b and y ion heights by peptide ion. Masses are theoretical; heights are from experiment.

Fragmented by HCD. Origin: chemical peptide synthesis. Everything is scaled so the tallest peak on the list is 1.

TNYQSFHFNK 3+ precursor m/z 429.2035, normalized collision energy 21
```text
147.113 0.03 <y1>
216.098 0.31 <b2>
261.156 0.03 <y2>
273.145 0.03 <y4++>
346.679 0.02 <y5++>
379.161 0.05 <b3>
390.195 0.20 <y6++>
408.224 0.08 <y3>
454.225 0.12 <y7++>
507.220 0.01 <b4>
535.756 1.00 <y8++>
545.283 0.08 <y4>
570.249 0.01 <b9++>
592.778 0.36 <y9++>
594.252 0.01 <b5>
692.352 0.04 <y5>
779.383 0.21 <y6>
907.442 0.04 <y7>
```

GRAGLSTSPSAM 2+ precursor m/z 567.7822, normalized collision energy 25
```text
150.058 0.30 <y1>
221.095 0.22 <y2>
308.127 0.03 <y3>
365.696 0.04 <b8++>
405.180 0.79 <y4>
455.272 0.10 <b5>
457.738 0.10 <b10++>
492.212 0.07 <y5>
493.257 0.25 <b11++>
542.305 0.06 <b6>
643.352 0.15 <b7>
730.384 1.00 <b8>
914.469 0.38 <b10>
985.506 0.43 <b11>
```

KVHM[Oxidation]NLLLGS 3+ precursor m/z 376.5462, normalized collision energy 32
```text
106.050 1.00 <y1>
163.071 0.38 <y2>
228.171 0.01 <b2>
256.636 0.02 <b4++>
313.658 0.34 <b5++>
365.230 0.09 <b3>
370.200 0.53 <b6++>
426.742 0.10 <b7++>
626.308 0.27 <b5>
739.392 0.31 <b6>
852.476 0.09 <b7>
```

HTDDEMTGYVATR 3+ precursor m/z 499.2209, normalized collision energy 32
```text
175.119 0.24 <y1>
223.640 0.05 <y4++>
239.114 0.16 <b2>
276.167 0.14 <y2>
299.609 0.01 <b5++>
305.171 0.04 <y5++>
347.204 0.84 <y3>
354.141 0.04 <b3>
415.653 0.05 <b7++>
446.272 1.00 <y4>
449.726 0.02 <y8++>
469.168 0.25 <b4>
598.210 0.93 <b5>
609.336 0.47 <y5>
666.357 0.96 <y6>
729.251 0.39 <b6>
767.405 0.48 <y7>
830.299 0.04 <b7>
887.320 0.27 <b8>
898.445 0.03 <y8>
1050.383 0.09 <b9>
```

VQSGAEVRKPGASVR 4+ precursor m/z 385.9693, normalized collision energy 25
```text
175.119 0.03 <y1>
228.134 0.09 <b2>
293.669 0.05 <y6++>
323.870 0.07 <y9+++>
390.563 0.05 <y11+++>
409.570 0.11 <y12+++>
438.581 1.00 <y13+++>
481.267 0.12 <y14+++>
485.301 0.13 <y9++>
489.278 0.04 <y5>
549.823 0.09 <y10++>
585.341 0.09 <y11++>
586.331 0.05 <y6>
613.852 0.14 <y12++>
657.368 0.06 <y13++>
```

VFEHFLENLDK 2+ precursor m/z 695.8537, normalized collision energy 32
```text
147.113 0.41 <y1>
247.144 0.43 <b2>
262.140 0.59 <y2>
375.224 0.16 <y3>
376.187 0.05 <b3>
489.267 0.32 <y4>
508.264 1.00 <y8++>
513.246 0.35 <b4>
572.785 0.28 <y9++>
618.309 0.24 <y5>
646.320 0.60 <y10++>
660.314 0.33 <b5>
731.393 0.58 <y6>
773.398 0.20 <b6>
878.462 0.94 <y7>
902.441 0.25 <b7>
1015.521 0.51 <y8>
1016.484 0.39 <b8>
1129.568 0.10 <b9>
1144.563 0.37 <y9>
1244.595 0.14 <b10>
1291.632 0.06 <y10>
```

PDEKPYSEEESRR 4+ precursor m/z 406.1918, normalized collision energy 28
```text
175.119 0.10 <y1>
209.630 0.27 <y3++>
213.087 0.08 <b2>
274.151 0.07 <y4++>
284.142 0.03 <b5++>
338.672 0.05 <y5++>
342.130 0.07 <b3>
384.848 0.17 <y9+++>
403.194 0.07 <y6++>
427.546 0.10 <y10+++>
446.710 0.36 <y7++>
470.225 0.04 <b4>
470.560 0.08 <y11+++>
508.902 0.57 <y12+++>
528.241 0.28 <y8++>
538.233 0.03 <b9++>
576.768 1.00 <y9++>
640.815 0.11 <y10++>
```

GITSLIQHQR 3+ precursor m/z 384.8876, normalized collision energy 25
```text
171.113 0.23 <b2>
175.119 0.08 <y1>
220.622 0.02 <y3++>
272.160 0.03 <b3>
303.178 0.14 <y2>
341.193 0.15 <y5++>
397.735 0.27 <y6++>
440.236 0.27 <y3>
441.251 0.38 <y7++>
491.775 1.00 <y8++>
568.295 0.48 <y4>
681.379 0.36 <y5>
794.463 0.14 <y6>
881.495 0.02 <y7>
```

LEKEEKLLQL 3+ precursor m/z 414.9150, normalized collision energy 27
```text
132.102 0.98 <y1>
243.134 1.00 <b2>
260.160 0.09 <y2>
315.161 0.01 <b5++>
371.229 0.15 <b3>
372.237 0.02 <y6++>
373.245 0.01 <y3>
379.208 0.07 <b6++>
435.750 0.42 <b7++>
436.758 0.03 <y7++>
492.292 0.58 <b8++>
500.271 0.27 <b4>
500.806 0.31 <y8++>
556.322 0.19 <b9++>
565.327 0.12 <y9++>
743.466 0.03 <y6>
757.409 0.22 <b6>
870.493 0.33 <b7>
872.509 0.07 <y7>
```